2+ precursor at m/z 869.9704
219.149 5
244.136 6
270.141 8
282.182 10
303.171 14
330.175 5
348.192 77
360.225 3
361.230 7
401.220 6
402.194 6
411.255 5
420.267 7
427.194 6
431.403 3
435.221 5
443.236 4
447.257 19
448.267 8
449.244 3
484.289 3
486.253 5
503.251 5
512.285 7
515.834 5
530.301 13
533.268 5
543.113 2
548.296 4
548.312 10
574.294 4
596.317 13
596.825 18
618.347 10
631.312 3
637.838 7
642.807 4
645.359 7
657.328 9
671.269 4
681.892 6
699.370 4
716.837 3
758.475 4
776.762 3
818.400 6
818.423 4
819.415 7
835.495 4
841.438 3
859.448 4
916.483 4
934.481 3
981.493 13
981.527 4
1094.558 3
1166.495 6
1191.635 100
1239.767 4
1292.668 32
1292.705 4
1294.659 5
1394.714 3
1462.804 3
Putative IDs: {"SLFVTPLYEATLAGEK": "probable, 90%"}
Monoisotopic mass: 1737.9189 Da
Explained intensity: 55%
Backbone bonds with an ion: 7 of 15
From protein: 2OG-Fe(II) oxygenase-related protein (CCNA_02972, A0A0H3CBX2)
Protein positions: 5-20
Taxon: Caulobacter vibrioides
Stretches of unproven order: S1-F3, E9-A10, T11-K16
Peak assignments:
330.175: b3-H2O
348.192: b3
447.257: b4
503.251: int. PLYE
530.301: b5-H2O
548.312: b5
596.317: y11^2
618.347: y6
637.838: y12-H2O^2
645.359: b6
818.423: y8
981.493: y9
1094.558: y10
1191.635: y11
1292.668: y12

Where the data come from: The material is from Caulobacter vibrioides NA1000. Cleaved with trypsin. For these measurements the instrument was timsTOF Pro.